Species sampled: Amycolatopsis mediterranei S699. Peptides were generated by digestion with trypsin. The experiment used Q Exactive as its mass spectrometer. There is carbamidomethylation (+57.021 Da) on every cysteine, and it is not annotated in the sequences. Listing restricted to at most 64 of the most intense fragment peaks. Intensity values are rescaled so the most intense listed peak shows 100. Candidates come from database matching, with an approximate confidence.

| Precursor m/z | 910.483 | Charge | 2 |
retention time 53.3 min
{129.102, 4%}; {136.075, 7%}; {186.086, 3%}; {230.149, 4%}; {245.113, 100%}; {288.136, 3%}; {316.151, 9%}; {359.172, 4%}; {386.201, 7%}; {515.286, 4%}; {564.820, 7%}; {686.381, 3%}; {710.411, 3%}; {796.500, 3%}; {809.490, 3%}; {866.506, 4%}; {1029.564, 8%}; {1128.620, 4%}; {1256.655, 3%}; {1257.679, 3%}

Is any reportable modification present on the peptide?
No, none.

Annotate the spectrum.
245.113 y2 +PE, 316.151 y3 +A, 186.086 b2 +AN, 386.201 b4 +VT, 710.411 b7 +KPV, 809.490 b8 +V, 866.506 b9 +G, 1029.564 b10 +Y, 515.286 b10 2+, 1128.620 b11 +V, 564.820 b11 2+, 230.149 internal TK, 136.075 Y immonium

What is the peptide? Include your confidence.
ANVTKPVVGYVAGFTAPE (confidence 99%)